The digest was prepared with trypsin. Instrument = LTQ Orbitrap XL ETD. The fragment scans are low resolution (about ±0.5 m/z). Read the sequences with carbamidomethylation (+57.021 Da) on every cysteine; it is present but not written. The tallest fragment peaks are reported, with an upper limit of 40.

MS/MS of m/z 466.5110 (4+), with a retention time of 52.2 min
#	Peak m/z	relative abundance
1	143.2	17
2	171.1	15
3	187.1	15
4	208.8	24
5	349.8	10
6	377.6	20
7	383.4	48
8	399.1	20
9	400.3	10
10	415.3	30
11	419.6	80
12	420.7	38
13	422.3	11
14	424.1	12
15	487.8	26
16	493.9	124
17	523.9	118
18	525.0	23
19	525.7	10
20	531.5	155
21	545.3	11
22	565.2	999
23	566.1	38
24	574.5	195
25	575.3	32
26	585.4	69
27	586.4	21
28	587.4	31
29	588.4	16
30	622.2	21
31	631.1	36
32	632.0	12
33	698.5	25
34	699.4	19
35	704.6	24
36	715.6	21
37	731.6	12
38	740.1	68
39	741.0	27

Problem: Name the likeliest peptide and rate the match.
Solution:
  GLTIAFLTDEEKEIKR [99%]

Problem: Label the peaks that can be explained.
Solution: 208.8 y3 2+ | 383.4 y9 3+ | 493.9 y12 3+ | 523.9 y8 2+ | 531.5 b10 2+ or y13 3+ | 565.2 y14 3+ | 574.5 y9 2+ | 585.4 b6-H2O | 586.4 b6-H2O M+1 | 631.1 y10 2+ | 698.5 b7-H2O | 704.6 y11 2+ | 740.1 y12 2+

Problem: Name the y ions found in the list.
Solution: y3, y8, y9, y10, y11, y12 and y14.

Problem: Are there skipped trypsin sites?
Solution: 2, located after K12 and K15.

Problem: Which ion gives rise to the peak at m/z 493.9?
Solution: Ion y12 3+ is the peak at m/z 493.9: the last 12 residues (AFLTDEEKEIKR), charge 3+.

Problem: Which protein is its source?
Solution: RNA helicase (TCDM_04204, V5B1V6), residues 381 to 396.